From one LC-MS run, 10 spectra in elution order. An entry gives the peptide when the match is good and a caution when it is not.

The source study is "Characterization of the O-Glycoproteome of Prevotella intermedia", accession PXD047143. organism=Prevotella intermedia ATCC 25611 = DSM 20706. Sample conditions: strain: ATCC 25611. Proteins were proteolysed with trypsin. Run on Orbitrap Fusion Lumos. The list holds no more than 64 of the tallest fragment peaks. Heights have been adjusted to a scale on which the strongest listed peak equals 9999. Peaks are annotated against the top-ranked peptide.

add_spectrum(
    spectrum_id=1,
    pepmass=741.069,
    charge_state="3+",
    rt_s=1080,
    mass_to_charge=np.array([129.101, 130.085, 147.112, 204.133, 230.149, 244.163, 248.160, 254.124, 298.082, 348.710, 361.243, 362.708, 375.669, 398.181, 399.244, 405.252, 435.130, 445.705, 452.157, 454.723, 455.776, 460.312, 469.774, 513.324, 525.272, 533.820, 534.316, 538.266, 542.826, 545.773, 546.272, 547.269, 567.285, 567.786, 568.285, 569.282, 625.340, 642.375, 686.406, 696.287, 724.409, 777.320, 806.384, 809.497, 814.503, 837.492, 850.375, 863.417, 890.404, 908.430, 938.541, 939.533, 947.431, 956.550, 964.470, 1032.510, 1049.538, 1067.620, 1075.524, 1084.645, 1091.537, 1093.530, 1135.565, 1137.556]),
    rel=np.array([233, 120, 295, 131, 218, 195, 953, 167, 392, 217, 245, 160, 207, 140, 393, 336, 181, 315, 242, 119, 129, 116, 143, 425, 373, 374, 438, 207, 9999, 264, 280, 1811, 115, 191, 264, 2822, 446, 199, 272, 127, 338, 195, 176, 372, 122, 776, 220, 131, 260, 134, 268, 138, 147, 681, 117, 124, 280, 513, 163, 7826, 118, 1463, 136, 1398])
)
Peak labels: no ion series assigned
Match: unidentified
Neutral mass: 2220.185 Da

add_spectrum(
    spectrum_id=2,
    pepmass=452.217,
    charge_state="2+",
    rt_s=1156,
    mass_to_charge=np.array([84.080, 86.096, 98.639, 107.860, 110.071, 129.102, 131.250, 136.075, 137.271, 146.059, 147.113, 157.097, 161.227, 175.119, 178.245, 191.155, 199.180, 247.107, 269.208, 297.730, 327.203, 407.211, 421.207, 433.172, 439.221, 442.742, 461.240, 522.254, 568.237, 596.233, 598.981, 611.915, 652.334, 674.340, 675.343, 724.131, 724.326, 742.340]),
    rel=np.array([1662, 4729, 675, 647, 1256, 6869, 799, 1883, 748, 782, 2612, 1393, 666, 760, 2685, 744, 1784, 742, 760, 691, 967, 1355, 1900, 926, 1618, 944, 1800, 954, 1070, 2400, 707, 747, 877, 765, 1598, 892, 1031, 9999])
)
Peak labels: no ion series assigned
Match: no confident match
Neutral mass: 902.419 Da

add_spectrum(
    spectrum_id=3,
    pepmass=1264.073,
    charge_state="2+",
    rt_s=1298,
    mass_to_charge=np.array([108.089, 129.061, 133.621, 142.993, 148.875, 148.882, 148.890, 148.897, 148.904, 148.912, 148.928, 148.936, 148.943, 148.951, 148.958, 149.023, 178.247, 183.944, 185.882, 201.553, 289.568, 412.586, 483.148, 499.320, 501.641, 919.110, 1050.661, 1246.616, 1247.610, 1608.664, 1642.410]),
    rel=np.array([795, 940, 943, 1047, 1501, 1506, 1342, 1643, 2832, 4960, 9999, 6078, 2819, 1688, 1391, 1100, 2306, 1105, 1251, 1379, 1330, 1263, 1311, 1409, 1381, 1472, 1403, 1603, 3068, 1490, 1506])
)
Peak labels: no ion series assigned
Match: not identified
Neutral mass: 2526.131 Da

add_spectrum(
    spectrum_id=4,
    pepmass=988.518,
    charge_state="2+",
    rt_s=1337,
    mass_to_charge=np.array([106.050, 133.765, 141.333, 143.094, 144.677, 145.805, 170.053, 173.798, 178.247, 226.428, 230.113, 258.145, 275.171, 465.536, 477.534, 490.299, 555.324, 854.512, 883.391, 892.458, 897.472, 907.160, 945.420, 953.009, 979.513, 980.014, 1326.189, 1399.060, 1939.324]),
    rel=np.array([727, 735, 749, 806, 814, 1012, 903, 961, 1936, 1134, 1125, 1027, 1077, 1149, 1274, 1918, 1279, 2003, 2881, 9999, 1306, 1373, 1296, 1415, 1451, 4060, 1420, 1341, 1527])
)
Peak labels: {"230.11": "b2", "258.15": "y2-NH3", "275.17": "y2", "490.30": "y4", "979.51": "precursor-H2O^2", "980.01": "precursor-NH3^2"}
Match: QTLETEKANLQTESKQK
ID confidence: about even, 60%
Neutral mass: 1975.021 Da

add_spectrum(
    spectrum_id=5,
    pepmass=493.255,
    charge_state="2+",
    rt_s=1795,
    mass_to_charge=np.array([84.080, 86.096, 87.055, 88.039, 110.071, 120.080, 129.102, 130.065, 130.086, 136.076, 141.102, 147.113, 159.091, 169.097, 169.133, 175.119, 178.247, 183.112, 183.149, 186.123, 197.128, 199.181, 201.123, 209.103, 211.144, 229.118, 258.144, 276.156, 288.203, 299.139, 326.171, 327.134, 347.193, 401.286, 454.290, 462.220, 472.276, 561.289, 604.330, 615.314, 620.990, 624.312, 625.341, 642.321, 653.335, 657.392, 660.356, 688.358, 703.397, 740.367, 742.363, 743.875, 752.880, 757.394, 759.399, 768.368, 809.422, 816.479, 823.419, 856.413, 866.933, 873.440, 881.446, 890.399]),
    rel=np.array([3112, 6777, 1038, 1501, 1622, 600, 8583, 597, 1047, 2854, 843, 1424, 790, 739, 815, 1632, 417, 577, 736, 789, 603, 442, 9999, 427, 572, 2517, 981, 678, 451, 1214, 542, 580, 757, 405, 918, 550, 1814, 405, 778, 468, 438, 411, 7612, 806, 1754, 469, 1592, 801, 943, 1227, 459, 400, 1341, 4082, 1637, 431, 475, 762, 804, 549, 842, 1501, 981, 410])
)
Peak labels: no ion series assigned
Match: unidentified
Neutral mass: 984.495 Da

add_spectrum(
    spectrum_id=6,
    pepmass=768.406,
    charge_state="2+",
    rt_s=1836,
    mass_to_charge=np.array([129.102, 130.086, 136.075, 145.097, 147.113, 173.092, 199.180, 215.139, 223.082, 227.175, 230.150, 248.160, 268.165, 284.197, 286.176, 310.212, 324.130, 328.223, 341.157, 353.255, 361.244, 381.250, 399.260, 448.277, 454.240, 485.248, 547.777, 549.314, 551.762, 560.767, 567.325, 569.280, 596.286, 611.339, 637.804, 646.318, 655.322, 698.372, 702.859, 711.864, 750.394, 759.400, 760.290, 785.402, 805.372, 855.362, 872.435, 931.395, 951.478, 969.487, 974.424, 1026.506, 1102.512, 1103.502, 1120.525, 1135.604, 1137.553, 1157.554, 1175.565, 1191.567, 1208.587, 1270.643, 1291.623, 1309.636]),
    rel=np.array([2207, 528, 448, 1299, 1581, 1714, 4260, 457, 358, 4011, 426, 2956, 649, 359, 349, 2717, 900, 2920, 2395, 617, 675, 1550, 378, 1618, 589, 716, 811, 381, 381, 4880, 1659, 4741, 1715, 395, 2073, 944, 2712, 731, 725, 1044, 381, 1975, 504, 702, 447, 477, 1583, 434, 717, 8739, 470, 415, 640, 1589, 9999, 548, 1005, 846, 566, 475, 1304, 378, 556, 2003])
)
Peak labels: {"129.10": "y1-H2O", "130.09": "y1-NH3", "136.08": "imm(Y)", "147.11": "y1", "199.18": "a2", "227.18": "b2", "230.15": "y2-H2O", "248.16": "y2", "361.24": "y3", "646.32": "y11-H2O^2", "655.32": "y11^2", "702.86": "y12-H2O^2", "711.86": "y12^2", "759.40": "precursor-H2O^2", "1157.55": "b10-H2O", "1175.57": "b10", "1270.64": "b11-H2O", "1291.62": "y11-H2O", "1309.64": "y11"}
Match: ILVYNWDGVDITK
ID confidence: about even, 55%
Neutral mass: 1534.797 Da

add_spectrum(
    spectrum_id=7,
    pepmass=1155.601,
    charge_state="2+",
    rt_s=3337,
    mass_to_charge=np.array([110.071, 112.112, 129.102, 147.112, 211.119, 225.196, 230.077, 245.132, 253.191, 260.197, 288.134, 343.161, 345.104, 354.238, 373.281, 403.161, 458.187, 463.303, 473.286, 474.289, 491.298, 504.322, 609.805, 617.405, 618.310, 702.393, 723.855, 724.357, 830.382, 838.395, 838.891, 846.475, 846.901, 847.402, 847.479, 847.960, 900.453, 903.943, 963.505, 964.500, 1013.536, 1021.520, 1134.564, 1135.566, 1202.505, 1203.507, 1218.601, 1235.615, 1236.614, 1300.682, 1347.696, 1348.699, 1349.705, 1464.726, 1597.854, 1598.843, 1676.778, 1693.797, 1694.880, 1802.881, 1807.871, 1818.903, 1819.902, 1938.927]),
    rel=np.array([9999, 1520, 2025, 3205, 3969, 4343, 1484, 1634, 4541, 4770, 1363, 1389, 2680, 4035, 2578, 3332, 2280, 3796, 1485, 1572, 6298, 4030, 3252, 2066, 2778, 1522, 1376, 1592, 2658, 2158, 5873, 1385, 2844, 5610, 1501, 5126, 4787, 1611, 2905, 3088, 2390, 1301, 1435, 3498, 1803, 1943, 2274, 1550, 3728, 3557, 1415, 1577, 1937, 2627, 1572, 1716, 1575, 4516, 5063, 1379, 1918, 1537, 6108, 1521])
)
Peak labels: {"288.13": "b2", "847.96": "y16^2", "900.45": "y8", "1013.54": "y9", "1300.68": "y12", "1597.85": "y15"}
Match: TWNITPPSISTVLPNVTDAQR
ID confidence: highly likely, 90%
Modified residues: none; Molecular formula: C102H164N28O33; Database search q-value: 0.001; Organism: Prevotella intermedia; Neutral mass: 2309.187 Da

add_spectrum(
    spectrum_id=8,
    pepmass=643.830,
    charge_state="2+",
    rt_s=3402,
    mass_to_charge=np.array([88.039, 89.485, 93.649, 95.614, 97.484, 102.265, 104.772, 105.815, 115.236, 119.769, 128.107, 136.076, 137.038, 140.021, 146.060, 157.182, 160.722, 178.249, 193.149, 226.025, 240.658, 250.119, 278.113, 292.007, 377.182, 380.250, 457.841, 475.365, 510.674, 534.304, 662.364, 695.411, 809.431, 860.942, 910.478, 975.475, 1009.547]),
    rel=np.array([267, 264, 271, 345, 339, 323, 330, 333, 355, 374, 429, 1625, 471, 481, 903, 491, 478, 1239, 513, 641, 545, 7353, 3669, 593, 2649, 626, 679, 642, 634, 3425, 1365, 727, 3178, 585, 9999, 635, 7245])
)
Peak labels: no ion series assigned
Match: not identified
Neutral mass: 1285.645 Da

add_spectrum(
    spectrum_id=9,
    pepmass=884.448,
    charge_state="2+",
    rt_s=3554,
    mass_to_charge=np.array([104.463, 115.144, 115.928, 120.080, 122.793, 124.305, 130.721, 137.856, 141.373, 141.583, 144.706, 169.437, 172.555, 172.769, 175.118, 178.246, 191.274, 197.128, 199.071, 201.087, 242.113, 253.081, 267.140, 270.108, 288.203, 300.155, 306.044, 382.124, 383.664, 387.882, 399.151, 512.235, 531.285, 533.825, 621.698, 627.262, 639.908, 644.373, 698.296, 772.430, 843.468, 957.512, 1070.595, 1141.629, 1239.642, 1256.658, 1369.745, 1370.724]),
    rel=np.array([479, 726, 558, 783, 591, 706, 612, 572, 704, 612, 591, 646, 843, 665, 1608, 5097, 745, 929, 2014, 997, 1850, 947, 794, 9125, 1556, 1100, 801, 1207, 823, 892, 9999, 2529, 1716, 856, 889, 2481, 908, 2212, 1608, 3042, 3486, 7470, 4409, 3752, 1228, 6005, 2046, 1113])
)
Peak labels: no ion series assigned
Match: none found
Neutral mass: 1766.881 Da

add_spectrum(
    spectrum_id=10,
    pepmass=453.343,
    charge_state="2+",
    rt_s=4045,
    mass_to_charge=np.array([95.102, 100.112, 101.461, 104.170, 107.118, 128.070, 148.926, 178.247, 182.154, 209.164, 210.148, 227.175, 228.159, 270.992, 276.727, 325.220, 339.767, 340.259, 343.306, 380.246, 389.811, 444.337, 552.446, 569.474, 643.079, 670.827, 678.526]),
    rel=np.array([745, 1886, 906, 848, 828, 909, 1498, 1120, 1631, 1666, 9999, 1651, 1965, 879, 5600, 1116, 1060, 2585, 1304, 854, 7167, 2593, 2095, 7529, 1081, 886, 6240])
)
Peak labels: no ion series assigned
Match: unassigned
Neutral mass: 904.671 Da